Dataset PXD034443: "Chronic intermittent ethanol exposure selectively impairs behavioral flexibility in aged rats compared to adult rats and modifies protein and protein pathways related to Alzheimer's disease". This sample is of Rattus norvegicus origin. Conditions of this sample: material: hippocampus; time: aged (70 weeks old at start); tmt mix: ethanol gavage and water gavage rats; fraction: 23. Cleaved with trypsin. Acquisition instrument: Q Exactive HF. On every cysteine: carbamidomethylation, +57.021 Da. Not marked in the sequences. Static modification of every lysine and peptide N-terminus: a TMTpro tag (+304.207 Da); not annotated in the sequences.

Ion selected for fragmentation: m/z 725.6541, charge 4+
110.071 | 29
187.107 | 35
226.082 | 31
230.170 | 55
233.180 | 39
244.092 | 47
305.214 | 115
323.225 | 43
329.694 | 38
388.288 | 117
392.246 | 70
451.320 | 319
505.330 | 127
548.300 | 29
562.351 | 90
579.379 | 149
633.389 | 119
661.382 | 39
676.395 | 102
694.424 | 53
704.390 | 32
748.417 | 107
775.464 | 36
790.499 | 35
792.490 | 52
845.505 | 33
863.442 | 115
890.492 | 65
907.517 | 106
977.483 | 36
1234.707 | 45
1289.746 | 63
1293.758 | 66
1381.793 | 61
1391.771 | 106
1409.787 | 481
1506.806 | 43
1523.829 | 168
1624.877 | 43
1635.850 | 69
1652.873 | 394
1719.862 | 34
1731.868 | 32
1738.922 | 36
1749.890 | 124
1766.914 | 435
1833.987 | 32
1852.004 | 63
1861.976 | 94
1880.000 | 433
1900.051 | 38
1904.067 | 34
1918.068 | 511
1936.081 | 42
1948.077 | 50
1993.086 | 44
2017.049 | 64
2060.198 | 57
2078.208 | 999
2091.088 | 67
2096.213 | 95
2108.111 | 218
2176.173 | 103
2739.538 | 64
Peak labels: 451.320 is y(1) +K, 579.379 is y(2) +Q, 792.490 is y(4) +VN, 907.517 is y(5) +D, 392.246 is b(1) +S, 505.330 is b(2) +L, 633.389 is b(3) +Q, 748.417 is b(4) +D, 863.442 is b(5) +D, 977.483 is b(6) +N, 1409.787 is b(7) +K, 1523.829 is b(8) +N, 1652.873 is b(9) +E, 1766.914 is b(10) +N, 1880.000 is b(11) +L, 1993.086 is b(12) +L, 2108.111 is b(13) +D, 562.351 is y(2)-NH3, 676.395 is y(3)-NH3, 775.464 is y(4)-NH3, 890.492 is y(5)-NH3, 1391.771 is b(7)-H2O, 1506.806 is b(8)-NH3, 1635.850 is b(9)-NH3, 1749.890 is b(10)-NH3, 1861.976 is b(11)-H2O, 2091.088 is b(13)-NH3, 1381.793 is a(7), 1624.877 is a(9), 1738.922 is a(10), 1852.004 is a(11), 244.092 is int(QD), 305.214 is intact tag
First choice: SLQDDNKNENLLDVNQK
Reliability: 0.99
Precursor mass error: +0.2 ppm
Observed mass: 2898.587 Da
Order not fixed by the main ion series: V14-N15